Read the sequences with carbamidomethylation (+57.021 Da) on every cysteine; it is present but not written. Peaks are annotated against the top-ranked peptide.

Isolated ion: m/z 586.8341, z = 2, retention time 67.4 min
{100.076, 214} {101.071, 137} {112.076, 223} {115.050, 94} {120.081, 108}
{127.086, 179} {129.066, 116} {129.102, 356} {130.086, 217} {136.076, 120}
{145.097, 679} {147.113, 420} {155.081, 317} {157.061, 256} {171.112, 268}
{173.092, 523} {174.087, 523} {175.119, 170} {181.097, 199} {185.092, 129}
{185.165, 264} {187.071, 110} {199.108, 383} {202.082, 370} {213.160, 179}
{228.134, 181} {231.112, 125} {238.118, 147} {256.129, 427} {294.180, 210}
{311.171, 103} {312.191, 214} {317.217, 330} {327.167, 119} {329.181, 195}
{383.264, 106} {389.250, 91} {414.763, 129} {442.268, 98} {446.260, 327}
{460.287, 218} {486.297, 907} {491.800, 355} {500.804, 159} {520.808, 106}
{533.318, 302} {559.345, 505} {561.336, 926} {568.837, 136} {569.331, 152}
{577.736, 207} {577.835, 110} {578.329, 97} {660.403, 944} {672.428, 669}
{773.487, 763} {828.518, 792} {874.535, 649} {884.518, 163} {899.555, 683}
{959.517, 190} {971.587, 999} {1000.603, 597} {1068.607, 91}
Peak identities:
  174.09 a2
  175.12 y1
  202.08 b2
  294.18 PTL-H2O internal
  312.19 PTL internal
  389.25 y3
  460.29 y4
  486.30 y9^2+
  520.81 y10-H2O^2+
  561.34 y5
  577.84 precursor-H2O^2+
  660.40 y6
  773.49 y7
  874.54 y8
  971.59 y9
Best candidate: NSPTLVTALTR
Est. probability: 99%
Also possible: none close
Modified residues: none
Molecular formula: C50H89N15O17
Calculated monoisotopic mass: 1171.6561 Da
Matched intensity: 36%
Cleavages seen: 8 of 10
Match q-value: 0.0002
Measured neutral mass: 1171.654 Da
Order taken from the database: N1-S2, L9-T10

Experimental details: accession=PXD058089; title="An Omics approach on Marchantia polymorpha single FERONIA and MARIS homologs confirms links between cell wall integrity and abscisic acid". Source organism: Marchantia polymorpha. Cleavage enzyme: trypsin. Acquisition: HCD on Q Exactive Plus.